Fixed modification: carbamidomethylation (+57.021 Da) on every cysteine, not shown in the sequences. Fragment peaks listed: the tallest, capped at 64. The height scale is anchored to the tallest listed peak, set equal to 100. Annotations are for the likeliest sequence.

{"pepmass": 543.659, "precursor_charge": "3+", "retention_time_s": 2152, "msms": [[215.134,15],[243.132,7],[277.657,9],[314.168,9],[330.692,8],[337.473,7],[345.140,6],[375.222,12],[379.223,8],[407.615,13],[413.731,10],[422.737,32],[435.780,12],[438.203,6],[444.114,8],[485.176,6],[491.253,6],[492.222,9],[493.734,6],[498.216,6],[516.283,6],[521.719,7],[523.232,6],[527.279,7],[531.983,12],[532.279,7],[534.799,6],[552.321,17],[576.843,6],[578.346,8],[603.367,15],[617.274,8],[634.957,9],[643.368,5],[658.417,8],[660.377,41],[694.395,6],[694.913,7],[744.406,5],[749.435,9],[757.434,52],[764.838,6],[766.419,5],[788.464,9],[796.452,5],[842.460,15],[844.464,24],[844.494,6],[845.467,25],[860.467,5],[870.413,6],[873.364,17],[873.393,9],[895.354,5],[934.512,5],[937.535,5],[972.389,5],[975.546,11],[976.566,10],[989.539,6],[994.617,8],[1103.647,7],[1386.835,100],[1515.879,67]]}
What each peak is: 375.222: y(3) +EVK | 975.546: y(8) | 1103.647: y(9) +K | 552.321: y(9)^2 | 1386.835: y(12) +AVI | 1515.879: y(13) +E | 243.132: b(2) +IE | 314.168: b(3) +A | 860.467: y(7)-H2O | 749.435: y(13)-H2O^2 | 215.134: a(2)
Rank 1: IEAVIKPFKLDEVK (90%)
Modified residues: none | Chemical formula: C77H129N17O21 | Intensity explained: 32% | Backbone bonds with an ion: 6 of 13 | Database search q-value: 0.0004 | Neutral mass: 1627.955 Da | Order not shown by the fragments: V4-I5, P7-D11, E12-K14

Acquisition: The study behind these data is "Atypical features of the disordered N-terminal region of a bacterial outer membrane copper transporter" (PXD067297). The sample originates from Caulobacter vibrioides NA1000. Sample conditions: strain: NA1000; medium: PYE. Proteolysis: trypsin. Acquisition was done on timsTOF Pro.